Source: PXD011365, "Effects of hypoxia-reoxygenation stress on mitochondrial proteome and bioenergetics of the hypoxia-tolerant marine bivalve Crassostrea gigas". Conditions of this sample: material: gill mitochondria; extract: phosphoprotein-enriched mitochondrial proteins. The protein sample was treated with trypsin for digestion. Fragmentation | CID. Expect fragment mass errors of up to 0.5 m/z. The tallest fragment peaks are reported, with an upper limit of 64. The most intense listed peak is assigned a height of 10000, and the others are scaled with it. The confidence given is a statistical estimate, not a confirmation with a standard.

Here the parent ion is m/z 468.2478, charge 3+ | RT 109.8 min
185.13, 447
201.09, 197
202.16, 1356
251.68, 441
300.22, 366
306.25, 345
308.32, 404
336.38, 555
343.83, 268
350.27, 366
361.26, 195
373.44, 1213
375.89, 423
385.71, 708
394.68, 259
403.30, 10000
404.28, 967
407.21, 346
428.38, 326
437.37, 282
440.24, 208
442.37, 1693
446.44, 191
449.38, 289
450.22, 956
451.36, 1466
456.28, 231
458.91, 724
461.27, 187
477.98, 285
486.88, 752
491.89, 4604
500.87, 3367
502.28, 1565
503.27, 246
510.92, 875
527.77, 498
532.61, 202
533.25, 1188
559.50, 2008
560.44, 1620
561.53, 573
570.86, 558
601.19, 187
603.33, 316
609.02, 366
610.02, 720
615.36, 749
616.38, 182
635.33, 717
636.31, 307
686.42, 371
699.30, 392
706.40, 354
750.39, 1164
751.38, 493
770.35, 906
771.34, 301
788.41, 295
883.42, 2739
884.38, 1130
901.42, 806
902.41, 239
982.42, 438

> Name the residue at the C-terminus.
It is arginine (R).

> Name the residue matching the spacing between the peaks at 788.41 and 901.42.
The gap is 113.01, which matches leucine or isoleucine (L/I), residue mass 113.08.

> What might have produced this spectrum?
1) EGFHFVALVPMR (prob. 99%)

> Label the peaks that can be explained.
y3 (403.30); y3^2 (202.16); y4 (502.28); y5 (615.36); y6 (686.42); y6^2 (343.83); y10^2 (609.02); b7 (788.41); b7^2 (394.68); b8 (901.42); b8^2 (451.36); b9^2 (500.87); b7-18 (770.35); b8-18 (883.42); b8-18^2 (442.37); b9-18^2 (491.89); y3 M+1 (404.28); y4 M+1 (503.27); y5 M+1 (616.38); b7-18 M+1 (771.34); b8-18 M+1 (884.38); b8 M+1 (902.41)

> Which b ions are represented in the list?
b7, b8 and b9.

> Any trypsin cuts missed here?
The peptide contains none.